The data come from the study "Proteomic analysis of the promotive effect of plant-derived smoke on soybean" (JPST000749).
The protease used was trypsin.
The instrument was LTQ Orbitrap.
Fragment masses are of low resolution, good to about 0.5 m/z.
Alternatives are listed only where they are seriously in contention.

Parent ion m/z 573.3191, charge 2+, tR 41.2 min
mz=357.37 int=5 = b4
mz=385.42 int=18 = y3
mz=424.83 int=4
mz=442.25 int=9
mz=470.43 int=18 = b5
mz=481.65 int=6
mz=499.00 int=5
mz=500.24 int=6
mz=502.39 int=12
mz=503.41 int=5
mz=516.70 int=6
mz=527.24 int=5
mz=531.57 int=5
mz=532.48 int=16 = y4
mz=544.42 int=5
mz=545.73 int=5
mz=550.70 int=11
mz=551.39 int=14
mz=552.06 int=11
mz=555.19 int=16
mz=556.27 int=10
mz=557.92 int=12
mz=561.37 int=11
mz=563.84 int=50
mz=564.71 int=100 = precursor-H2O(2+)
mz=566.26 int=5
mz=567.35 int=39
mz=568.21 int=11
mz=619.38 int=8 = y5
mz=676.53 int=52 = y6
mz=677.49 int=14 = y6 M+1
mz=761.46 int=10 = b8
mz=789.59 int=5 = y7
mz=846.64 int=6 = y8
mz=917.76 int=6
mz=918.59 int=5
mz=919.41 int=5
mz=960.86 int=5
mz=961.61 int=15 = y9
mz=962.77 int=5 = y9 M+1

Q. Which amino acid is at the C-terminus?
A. Arginine, symbol R.

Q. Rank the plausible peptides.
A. IADGLGSFPIR
Confidence: 99%

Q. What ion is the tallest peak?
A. What appears at m/z 564.71 is precursor-H2O(2+), namely the whole peptide after loss of water.

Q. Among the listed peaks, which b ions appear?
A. b4, b5 and b8.

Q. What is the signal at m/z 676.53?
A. m/z 676.53 is y6: the last 6 residues (GSFPIR), charge 1+.

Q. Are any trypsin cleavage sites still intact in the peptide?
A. No site was missed.